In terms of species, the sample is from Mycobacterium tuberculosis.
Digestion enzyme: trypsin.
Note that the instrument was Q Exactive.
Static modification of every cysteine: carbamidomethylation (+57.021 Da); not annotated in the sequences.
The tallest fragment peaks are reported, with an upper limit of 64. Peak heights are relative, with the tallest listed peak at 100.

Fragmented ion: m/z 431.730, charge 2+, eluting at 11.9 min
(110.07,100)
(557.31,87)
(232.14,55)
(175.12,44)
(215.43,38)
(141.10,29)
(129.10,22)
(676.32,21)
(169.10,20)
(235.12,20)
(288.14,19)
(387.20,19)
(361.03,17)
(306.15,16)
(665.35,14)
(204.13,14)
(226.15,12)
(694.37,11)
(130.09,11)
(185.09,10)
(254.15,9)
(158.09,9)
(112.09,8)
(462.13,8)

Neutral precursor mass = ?
(m/z − 1.00728) × 2 = 861.445 Da.

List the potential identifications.
1. APHPIDGR: confident, 98%

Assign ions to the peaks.
175.12 y1, 232.14 y2, 557.31 y5, 694.37 y6, 169.10 b2, 306.15 b3, 158.09 y1-NH3, 288.14 b3-H2O, 141.10 a2, 235.12 internal PH, 110.07 Imm-H, 112.09 Imm-R-NH3

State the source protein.
HTH-type transcriptional regulator Rv0880 (Rv0880, P9WMF1), residues 81 to 88.

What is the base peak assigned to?
m/z 110.07 is due to Imm-H, that is, the immonium ion of histidine.

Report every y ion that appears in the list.
y1, y2, y5 and y6.

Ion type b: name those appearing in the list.
b2 and b3.